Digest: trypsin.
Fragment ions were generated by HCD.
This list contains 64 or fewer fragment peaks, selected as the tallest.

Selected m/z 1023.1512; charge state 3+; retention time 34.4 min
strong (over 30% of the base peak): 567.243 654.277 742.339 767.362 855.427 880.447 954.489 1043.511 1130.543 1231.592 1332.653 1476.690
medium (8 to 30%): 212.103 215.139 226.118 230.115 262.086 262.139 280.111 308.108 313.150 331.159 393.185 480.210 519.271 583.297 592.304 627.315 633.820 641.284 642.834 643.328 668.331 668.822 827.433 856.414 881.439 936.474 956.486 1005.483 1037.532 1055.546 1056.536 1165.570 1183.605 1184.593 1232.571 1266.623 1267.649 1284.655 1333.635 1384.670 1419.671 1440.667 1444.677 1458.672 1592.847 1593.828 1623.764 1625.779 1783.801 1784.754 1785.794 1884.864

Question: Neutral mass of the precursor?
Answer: With 1.00728 as the proton mass, (m/z − 1.00728) × 3 = 3066.432 Da.

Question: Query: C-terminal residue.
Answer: Lysine [K].

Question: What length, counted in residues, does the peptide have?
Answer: The peptide has 28 residues.

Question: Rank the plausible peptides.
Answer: {"TLSSHTDIVTQTC[Carbamidomethyl]FGSTTSYILSSSMDK": "99%"}

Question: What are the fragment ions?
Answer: b9 954.489, y6 654.277, y14 1476.690, y7 767.362, b8 855.427, y10 1130.543, y11 1231.592, y8 880.447, y12 1332.653, b7 742.339, y9 1043.511, y5 567.243, y13 1419.671, internal TQ 230.115, b10 1055.546, b11 1183.605, b10-H2O 1037.532, b12 1284.655, y15 1623.764, y2 262.139, b9-H2O 936.474, b12-H2O 1266.623, internal TQ-H2O 212.103, y4 480.210, b10-H2O^2 519.271, b11^2 592.304, y16 1783.801, b12^2 642.834, a8 827.433, internal TC[Carbamidomethyl] 262.086, b11-H2O 1165.570, internal C[Carbamidomethyl]F 308.108, y3 393.185, b2 215.139, y14-H2O 1458.672, b12-H2O^2 633.820, b13 1444.677, b11-H2O^2 583.297, y17 1884.864, internal C[Carbamidomethyl]F-CO 280.111, b6 627.315